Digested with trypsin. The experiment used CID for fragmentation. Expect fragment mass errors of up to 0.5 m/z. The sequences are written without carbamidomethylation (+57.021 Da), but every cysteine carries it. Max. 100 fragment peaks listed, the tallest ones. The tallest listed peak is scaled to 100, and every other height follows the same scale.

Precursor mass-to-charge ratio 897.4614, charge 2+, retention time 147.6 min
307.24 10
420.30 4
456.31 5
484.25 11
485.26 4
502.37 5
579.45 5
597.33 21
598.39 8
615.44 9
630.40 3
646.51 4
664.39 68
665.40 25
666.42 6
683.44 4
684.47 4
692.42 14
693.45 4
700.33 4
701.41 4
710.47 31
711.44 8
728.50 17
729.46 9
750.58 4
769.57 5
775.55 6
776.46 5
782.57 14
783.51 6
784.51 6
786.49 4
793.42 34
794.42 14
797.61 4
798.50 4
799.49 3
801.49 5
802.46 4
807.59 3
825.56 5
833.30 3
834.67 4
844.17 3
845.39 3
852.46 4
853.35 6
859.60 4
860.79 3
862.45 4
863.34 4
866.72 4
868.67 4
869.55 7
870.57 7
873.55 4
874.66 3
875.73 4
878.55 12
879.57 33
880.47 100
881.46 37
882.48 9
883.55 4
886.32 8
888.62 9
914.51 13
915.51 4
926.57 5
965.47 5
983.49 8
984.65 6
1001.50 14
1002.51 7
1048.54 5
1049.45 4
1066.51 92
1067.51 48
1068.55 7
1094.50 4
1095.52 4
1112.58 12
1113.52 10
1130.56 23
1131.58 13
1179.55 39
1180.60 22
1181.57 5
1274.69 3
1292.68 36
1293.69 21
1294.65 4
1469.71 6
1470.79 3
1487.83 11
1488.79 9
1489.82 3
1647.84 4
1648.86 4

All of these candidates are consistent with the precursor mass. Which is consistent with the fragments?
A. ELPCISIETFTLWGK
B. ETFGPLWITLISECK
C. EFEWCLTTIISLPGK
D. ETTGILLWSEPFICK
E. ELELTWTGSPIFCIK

Chosen: D (ETTGILLWSEPFICK).

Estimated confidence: 0.99
Labelled peaks:
307.24	y2 +CK
420.30	y3 +I
664.39	y5 +PF
793.42	y6 +E
880.47	y7 +S
1066.51	y8 +W
1179.55	y9 +L
1292.68	y10 +L
782.57	y13²⁺ +TGI
502.37	b5
615.44	b6 +L
728.50	b7 +L
914.51	b8 +W
1001.50	b9 +S
1130.56	b10 +E
1487.83	b13 +PFI
862.45	y7-H2O
1048.54	y8-H2O
1274.69	y10-H2O
484.25	b5-H2O
597.33	b6-H2O
710.47	b7-H2O
983.49	b9-H2O
1112.58	b10-H2O
1469.71	b13-H2O
888.62	prec-H2O²⁺
598.39	b6-H2O+i
665.40	y5+i
711.44	b7-H2O+i
729.46	b7+i
794.42	y6+i
881.46	y7+i
915.51	b8+i
984.65	b9-H2O+i
1002.51	b9+i
1067.51	y8+i
1113.52	b10-H2O+i
1131.58	b10+i
1180.60	y9+i
1293.69	y10+i
1470.79	b13-H2O+i
1488.79	b13+i